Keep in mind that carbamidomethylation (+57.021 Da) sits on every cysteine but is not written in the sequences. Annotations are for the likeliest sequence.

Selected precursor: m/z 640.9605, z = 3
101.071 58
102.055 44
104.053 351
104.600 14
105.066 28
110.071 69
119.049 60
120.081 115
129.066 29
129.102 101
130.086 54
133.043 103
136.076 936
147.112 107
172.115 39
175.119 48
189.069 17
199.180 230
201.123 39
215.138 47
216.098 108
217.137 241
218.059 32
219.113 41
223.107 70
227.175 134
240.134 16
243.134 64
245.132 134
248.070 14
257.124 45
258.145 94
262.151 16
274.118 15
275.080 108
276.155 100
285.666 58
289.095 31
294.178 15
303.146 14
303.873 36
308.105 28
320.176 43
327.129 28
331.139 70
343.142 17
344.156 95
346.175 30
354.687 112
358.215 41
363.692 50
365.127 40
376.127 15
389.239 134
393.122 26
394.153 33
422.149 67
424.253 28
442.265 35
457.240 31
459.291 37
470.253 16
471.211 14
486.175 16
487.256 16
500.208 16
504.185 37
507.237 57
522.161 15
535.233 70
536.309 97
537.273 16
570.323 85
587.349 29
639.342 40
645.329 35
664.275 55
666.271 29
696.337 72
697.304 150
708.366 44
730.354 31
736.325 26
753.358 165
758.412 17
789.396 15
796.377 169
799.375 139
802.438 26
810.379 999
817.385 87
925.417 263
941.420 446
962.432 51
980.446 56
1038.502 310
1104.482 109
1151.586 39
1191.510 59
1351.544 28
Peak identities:
810.379 y7
136.076 imm(Y)
941.420 y8
104.053 imm(M)
199.180 a2
753.358 y6
799.375 b7-18
389.239 y3
227.175 b2
120.081 imm(F)
1104.482 y9
216.098 int. SQ
275.080 int. GGC
147.112 y1
133.043 imm(C(cam))
129.102 y1-18
276.155 y2
536.309 y4
344.156 int. SQQ
258.145 y2-18
817.385 b7
570.323 b5
696.337 y5
422.149 int. GGCF
243.134 int. LE
1191.510 y10
101.071 imm(Q)
980.446 b8
130.086 y1-17
962.432 b8-18
215.138 int. LE-28
257.124 int. QQ
102.055 imm(E)
365.127 int. GCF
201.123 int. LS
504.185 int. SQQC
442.265 b4
218.059 int. GC
730.354 b6
457.240 int. LSQQ
289.095 int. QC
424.253 b4-18
308.105 int. CF
1351.544 y11
736.325 y6-17
189.069 int. MG
376.127 int. QCS
248.070 int. CS
471.211 y8(2+)
Suggested sequence: LLSQQCSYMGGCFLEK
Certainty: 99%
Other contenders: n/a
PTMs: only the fixed ones | Calculated mass: 1919.8580 Da | Precursor error: +0.9 ppm | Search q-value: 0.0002 | From protein: Sarcalumenin (SRL, Q86TD4)
Probably mixed in: MLLEVCQFSR, 2+, precursor 641.82. Ions: y1 175.119, b2 245.132, y2 262.151, b3 358.215, b4 487.256, y4 537.273, y5 697.304, y6 796.377, y7 925.417, y8 1038.502, y9 1151.586

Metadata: Source organism: Homo sapiens. Conditions of this sample: material: right atrium biopsy; clinical group: mitral valve regurgitation; fraction: 4. Digestion of the proteins employed trypsin. For these measurements the instrument was Q Exactive and fragmentation was done by HCD.